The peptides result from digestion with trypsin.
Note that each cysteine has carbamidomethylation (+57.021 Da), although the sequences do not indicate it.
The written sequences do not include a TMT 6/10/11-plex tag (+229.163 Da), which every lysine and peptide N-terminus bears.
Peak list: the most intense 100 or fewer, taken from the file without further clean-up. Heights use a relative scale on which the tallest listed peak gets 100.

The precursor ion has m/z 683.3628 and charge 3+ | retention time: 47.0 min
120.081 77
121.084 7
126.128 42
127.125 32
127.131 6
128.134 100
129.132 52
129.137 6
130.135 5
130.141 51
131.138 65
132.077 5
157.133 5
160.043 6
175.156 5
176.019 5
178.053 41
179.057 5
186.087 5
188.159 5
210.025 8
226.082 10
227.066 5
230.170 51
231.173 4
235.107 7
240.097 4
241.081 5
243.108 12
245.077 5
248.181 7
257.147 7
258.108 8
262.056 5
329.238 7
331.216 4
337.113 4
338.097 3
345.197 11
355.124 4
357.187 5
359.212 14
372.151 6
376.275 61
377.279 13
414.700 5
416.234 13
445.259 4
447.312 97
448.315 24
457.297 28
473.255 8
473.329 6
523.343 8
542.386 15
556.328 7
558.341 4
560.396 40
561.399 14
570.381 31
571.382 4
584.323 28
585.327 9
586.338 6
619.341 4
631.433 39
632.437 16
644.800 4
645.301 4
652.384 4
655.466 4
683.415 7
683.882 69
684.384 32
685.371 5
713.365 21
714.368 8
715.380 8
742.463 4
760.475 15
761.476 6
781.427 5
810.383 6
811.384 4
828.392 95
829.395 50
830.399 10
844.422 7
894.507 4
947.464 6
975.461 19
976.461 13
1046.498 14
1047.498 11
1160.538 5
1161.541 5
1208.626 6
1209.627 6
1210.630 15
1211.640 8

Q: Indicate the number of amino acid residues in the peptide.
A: 15 residues in total.

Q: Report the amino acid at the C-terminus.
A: K = lysine.

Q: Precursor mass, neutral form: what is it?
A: Mass (neutral) 2047.067 Da, computed as (m/z − 1.00728) × 3.

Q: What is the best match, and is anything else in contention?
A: EGPAEDFANQEAIAK - secure

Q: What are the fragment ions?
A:
ion	m/z
immonium F	120.081
immonium F 13C	121.084
tag reporter	126.128
tag reporter	127.125
tag reporter	127.131
tag reporter	128.134
tag reporter	129.132
tag reporter	129.137
tag reporter	130.135
tag reporter	130.141
tag reporter	131.138
AN internal	186.087
ED-18 internal	227.066
cleaved tag	230.170
cleaved tag 13C	231.173
QE-18 internal	240.097
NQ internal	243.108
ED internal	245.077
QE internal	258.108
a1	331.216
b1	359.212
NQE internal	372.151
y1	376.275
y1 13C	377.279
b2	416.234
y2	447.312
y2 13C	448.315
y3-18	542.386
a4	556.328
y3	560.396
y3 13C	561.399
b4	584.323
b4 13C	585.327
y4	631.433
y4 13C	632.437
a5	685.371
b5	713.365
b5 13C	714.368
y5-18	742.463
y5	760.475
y5 13C	761.476
b6-18	810.383
b6-18 13C	811.384
b6	828.392
b6 13C	829.395
b6 13C2	830.399
a7	947.464
b7	975.461
b7 13C	976.461
b8	1046.498
b8 13C	1047.498
b9	1160.538
b9 13C	1161.541

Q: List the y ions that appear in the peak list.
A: y1, y2, y3, y4 and y5.

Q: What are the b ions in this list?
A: b1, b2, b4, b5, b6, b7, b8 and b9.

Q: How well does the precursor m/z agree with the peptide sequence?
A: Expected m/z 683.3615; deviation +1.8 ppm.

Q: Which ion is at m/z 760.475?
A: The peak at m/z 760.475 is y5: the last 5 residues (EAIAK), charge 1+.